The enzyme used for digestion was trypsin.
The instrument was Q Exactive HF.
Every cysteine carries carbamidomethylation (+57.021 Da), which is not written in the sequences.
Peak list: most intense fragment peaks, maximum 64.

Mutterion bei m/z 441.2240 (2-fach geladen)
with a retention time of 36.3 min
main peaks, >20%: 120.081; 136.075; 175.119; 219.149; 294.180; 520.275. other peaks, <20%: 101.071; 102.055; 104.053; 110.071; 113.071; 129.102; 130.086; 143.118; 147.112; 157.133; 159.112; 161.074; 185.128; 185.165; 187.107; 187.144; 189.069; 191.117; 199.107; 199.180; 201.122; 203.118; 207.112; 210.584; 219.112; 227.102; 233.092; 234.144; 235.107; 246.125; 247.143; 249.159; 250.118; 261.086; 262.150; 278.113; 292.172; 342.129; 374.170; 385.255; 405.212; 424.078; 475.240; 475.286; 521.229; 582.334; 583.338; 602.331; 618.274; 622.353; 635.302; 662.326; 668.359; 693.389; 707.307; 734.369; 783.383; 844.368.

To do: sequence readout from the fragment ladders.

A precursor at m/z 441.2240 with charge 2+ means a neutral mass of 880.433 Da.

y ions: C-terminus first, starting mass water plus a proton (19.018):
y1 147.112: +128.094 = K
y2 294.180: +147.068 = F
y4 520.275: +226.095 = a gap, perhaps E + P
y5 635.302: +115.027 = D
y6 734.369: +99.067 = V
The gap from the last y ion to the whole peptide (MH+) is 147.07, which corresponds to F

Together the steps give FVD[226.095 Da]FK, with each open stretch written as its mass.

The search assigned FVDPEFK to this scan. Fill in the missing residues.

226.095: PE, 226.095 by calculation
Total: 880.433 Da calculated, 880.433 Da from the precursor.

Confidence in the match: secure, 99%
Identified fragments: 102.055: imm(E), 120.081: imm(F), 129.102: y1-H2O, 130.086: y1-NH3, 147.112: y1, 199.107: internal PE-CO, 219.149: a2, 227.102: internal PE, 247.143: b2, 294.180: y2, 342.129: internal DPE, 374.170: internal PEF, 405.212: y3-H2O, 520.275: y4, 618.274: y5-NH3, 635.302: y5, 734.369: y6